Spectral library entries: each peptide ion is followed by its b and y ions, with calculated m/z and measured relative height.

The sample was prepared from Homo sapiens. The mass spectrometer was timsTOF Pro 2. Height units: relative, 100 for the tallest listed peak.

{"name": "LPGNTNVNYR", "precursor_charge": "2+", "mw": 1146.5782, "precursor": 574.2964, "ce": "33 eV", "ions": [[338.182, 40.6, "y2"], [382.208, 36.6, "b4"], [452.225, 44.5, "y3"], [483.256, 28.3, "b5"], [551.294, 41.5, "y4"], [665.337, 100.0, "y5"], [766.384, 11.6, "y6"], [880.427, 21.0, "y7"], [937.449, 80.2, "y8"], [1034.501, 44.8, "y9"]]}

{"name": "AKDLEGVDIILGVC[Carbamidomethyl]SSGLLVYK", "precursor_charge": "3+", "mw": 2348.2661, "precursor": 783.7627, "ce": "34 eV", "ions": [[310.176, 43.1, "y2"], [409.245, 43.8, "y3"], [513.768, 67.5, "y9++"], [522.329, 43.5, "y4"], [527.793, 59.2, "b10++"], [557.293, 19.2, "b5"], [563.302, 69.2, "y10++"], [584.335, 38.7, "b11++"], [591.813, 73.6, "y11++"], [612.845, 63.7, "b12++"], [614.314, 68.8, "b6"], [635.413, 28.1, "y5"], [648.355, 39.4, "y12++"], [662.380, 100.0, "b13++"], [692.434, 46.2, "y6"], [713.383, 35.6, "b7"], [779.466, 34.9, "y7"], [828.410, 30.1, "b8"], [829.427, 38.7, "b16++"], [866.498, 31.9, "y8"], [914.480, 69.9, "b18++"], [941.494, 21.9, "b9"], [971.022, 40.7, "b19++"], [1026.529, 36.0, "y9"], [1054.578, 48.3, "b10"], [1125.597, 25.7, "y10"], [1167.662, 30.1, "b11"], [1182.619, 32.9, "y11"], [1224.683, 19.5, "b12"], [1295.703, 31.9, "y12"], [1323.752, 38.0, "b13"]]}

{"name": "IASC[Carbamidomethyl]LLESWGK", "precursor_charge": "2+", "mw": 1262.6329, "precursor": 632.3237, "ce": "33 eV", "ions": [[272.160, 71.6, "b3"], [477.246, 98.9, "y4"], [606.288, 12.5, "y5"], [719.372, 85.2, "y6"], [832.456, 89.8, "y7"], [992.487, 86.4, "y8"], [1079.519, 100.0, "y9"]]}

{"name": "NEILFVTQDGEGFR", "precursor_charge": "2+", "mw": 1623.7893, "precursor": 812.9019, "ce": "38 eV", "ions": [[244.093, 49.0, "b2"], [322.187, 28.1, "y2"], [357.177, 100.0, "b3"], [470.261, 37.8, "b4"], [565.273, 26.3, "y5"], [680.300, 35.9, "y6"], [716.398, 25.8, "b6"], [808.358, 29.2, "y7"], [817.445, 26.8, "b7"], [909.406, 30.5, "y8"], [1008.474, 22.4, "y9"], [1155.543, 31.8, "y10"], [1246.595, 18.8, "b11"], [1268.627, 20.1, "y11"], [1381.711, 15.4, "y12"]]}

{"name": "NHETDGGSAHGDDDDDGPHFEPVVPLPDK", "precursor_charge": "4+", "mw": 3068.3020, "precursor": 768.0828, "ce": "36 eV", "ions": [[252.109, 36.3, "b2"], [359.193, 100.0, "y3"], [569.329, 29.4, "y5"], [597.226, 51.3, "b5"], [654.248, 19.5, "b6"], [668.398, 37.8, "y6"], [704.753, 30.0, "b14++"], [711.269, 24.4, "b7"], [716.385, 38.8, "y13++"], [762.267, 48.2, "b15++"], [773.899, 18.8, "y14++"], [798.301, 31.0, "b8"], [819.780, 39.8, "b16++"], [831.412, 33.5, "y15++"], [864.519, 26.7, "y8"], [869.338, 32.0, "b9"], [946.439, 13.7, "y17++"], [993.562, 28.2, "y9"], [1032.463, 38.6, "y19++"], [1140.630, 31.5, "y10"], [1250.997, 34.8, "b24++"]]}

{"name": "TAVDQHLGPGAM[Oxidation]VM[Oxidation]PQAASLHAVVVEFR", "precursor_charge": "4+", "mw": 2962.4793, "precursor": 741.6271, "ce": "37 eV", "ions": [[272.160, 17.9, "b3"], [322.187, 19.6, "y2"], [387.187, 19.3, "b4"], [451.230, 19.8, "y3"], [478.769, 22.2, "y8++"], [515.246, 23.7, "b5"], [524.265, 31.0, "b11++"], [550.298, 25.3, "y4"], [597.782, 17.8, "b12++"], [614.346, 28.7, "y11++"], [647.316, 25.9, "b13++"], [649.367, 19.8, "y5"], [649.864, 25.0, "y12++"], [652.305, 24.4, "b6"], [713.894, 26.4, "y13++"], [748.435, 24.6, "y6"], [762.420, 100.0, "y14++"], [765.389, 24.3, "b7"], [819.472, 23.4, "y7"], [822.410, 12.3, "b8"], [835.938, 34.4, "y15++"], [885.472, 23.1, "y16++"], [904.427, 31.4, "b18++"], [956.531, 10.4, "y8"], [976.485, 22.8, "b10"], [1023.019, 16.6, "y19++"], [1047.522, 25.3, "b11"], [1071.545, 18.4, "y20++"], [1156.647, 13.8, "y10"], [1194.557, 17.6, "b12"], [1298.722, 12.1, "y12"]]}

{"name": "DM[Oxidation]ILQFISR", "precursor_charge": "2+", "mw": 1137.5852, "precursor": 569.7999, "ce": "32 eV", "ions": [[262.151, 12.2, "y2"], [263.070, 17.0, "b2"], [375.235, 24.6, "y3"], [376.154, 31.1, "b3"], [489.238, 19.2, "b4"], [522.303, 55.7, "y4"], [617.296, 23.5, "b5"], [650.362, 100.0, "y5"], [763.446, 86.4, "y6"], [764.365, 8.3, "b6"], [876.530, 26.9, "y7"], [1023.566, 4.7, "y8"]]}

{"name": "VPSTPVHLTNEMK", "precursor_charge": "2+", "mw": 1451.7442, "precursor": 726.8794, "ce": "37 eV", "ions": [[385.208, 44.7, "b4"], [581.329, 88.0, "b6"], [622.286, 52.7, "y5"], [718.388, 40.0, "b7"], [735.371, 45.3, "y6"], [1068.551, 37.3, "y9"], [1175.605, 100.0, "b11"]]}